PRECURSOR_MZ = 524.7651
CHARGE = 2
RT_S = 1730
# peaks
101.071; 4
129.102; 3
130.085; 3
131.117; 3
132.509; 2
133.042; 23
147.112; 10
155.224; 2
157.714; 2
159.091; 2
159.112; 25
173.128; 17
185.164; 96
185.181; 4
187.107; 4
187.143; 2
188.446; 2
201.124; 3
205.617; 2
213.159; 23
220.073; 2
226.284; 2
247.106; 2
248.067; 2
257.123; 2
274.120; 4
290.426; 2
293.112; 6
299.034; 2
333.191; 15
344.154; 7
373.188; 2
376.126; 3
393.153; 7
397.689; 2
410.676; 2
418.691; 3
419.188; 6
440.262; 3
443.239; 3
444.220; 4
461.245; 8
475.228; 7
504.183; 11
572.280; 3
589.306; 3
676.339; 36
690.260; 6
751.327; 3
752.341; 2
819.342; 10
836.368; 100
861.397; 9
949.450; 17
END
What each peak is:
| m/z | ion |
|---|---|
| 147.11 | y(1) |
| 333.19 | y(2) |
| 461.25 | y(3) |
| 589.31 | y(4) |
| 676.34 | y(5) |
| 836.37 | y(6) |
| 418.69 | y(6)^2+ |
| 949.45 | y(7) |
| 475.23 | y(7)^2+ |
| 213.16 | b(2) |
| 373.19 | b(3) |
| 129.10 | y(1)-H2O |
| 130.09 | y(1)-NH3 |
| 443.24 | y(3)-H2O |
| 444.22 | y(3)-NH3 |
| 572.28 | y(4)-NH3 |
| 819.34 | y(6)-NH3 |
| 185.16 | a(2) |
| 220.07 | internal C[Carbamidomethyl]S-CO |
| 248.07 | internal C[Carbamidomethyl]S |
| 257.12 | internal QQ |
| 274.12 | internal LC[Carbamidomethyl] |
| 344.15 | internal SQQ |
| 376.13 | internal C[Carbamidomethyl]SQ |
| 504.18 | internal C[Carbamidomethyl]SQQ |
| 101.07 | immonium Q |
| 133.04 | immonium C(cam) |
| 159.09 | immonium W |
Call: VLC[Carbamidomethyl]SQQWK, very high, 99%
PTMs: carbamidomethylation on C3 | Formula: C46H73N13O13S | Theoretical neutral mass: 1047.5172 Da | Cleavages seen: 7 of 7 | Order taken from the database: none

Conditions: The biological source of the sample is Homo sapiens. Conditions of this sample: extract: whole proteome; method: triplex SILAC (light/medium/heavy), basic reversed-phase fractionation, Q Exactive; silac mix: light lenalidomide 1 uM, medium lenalidomide 10 uM, heavy DMSO; fraction: 06. Fragmentation = HCD.